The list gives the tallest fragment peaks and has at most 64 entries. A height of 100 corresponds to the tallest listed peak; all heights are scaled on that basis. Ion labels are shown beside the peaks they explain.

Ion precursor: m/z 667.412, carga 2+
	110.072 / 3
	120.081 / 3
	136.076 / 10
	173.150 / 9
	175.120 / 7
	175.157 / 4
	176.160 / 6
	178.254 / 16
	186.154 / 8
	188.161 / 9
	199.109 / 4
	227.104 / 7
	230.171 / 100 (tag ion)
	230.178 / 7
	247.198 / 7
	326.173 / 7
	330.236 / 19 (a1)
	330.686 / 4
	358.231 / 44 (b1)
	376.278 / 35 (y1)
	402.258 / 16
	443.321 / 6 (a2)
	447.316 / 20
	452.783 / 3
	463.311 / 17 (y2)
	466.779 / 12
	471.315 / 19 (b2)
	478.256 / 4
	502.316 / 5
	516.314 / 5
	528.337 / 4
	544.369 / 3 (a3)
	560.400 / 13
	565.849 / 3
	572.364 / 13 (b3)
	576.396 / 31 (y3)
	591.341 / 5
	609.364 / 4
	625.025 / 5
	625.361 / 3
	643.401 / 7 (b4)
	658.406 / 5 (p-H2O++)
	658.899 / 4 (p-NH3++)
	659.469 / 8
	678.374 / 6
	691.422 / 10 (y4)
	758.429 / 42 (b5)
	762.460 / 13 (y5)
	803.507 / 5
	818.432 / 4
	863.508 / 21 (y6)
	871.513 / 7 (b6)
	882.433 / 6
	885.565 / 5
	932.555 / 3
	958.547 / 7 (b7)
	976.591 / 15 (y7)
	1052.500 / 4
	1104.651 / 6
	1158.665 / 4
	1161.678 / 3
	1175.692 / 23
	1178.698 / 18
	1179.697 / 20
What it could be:
1) (+229.16)-QLTADLSK(+229.16), 99%
PTMs: a TMT 6/10/11-plex tag on the N-terminus and a TMT 6/10/11-plex tag on K8
Calculated monoisotopic mass: 1332.8019 Da
Intensity explained: 56%
Bonds covered: 7 of 7
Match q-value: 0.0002
Observed mass: 1332.809 Da

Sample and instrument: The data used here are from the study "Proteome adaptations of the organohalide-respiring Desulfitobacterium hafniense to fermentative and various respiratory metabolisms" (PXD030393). This sample is of Desulfitobacterium hafniense DCB-2 origin. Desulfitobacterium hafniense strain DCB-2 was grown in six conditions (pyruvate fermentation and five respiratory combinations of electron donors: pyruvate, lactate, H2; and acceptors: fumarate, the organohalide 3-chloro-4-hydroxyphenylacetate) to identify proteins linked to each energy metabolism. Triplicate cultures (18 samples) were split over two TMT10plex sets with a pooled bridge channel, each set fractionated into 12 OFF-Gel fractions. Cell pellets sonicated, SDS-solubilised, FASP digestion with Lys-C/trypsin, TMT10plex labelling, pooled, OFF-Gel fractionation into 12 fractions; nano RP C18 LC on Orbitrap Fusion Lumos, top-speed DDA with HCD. Recorded for this sample: strain: DCB-2; material: cells; extract: OFF-Gel peptide fraction; fraction: 07. Proteins were digested with trypsin. Run on Orbitrap Fusion Lumos, fragmented with HCD.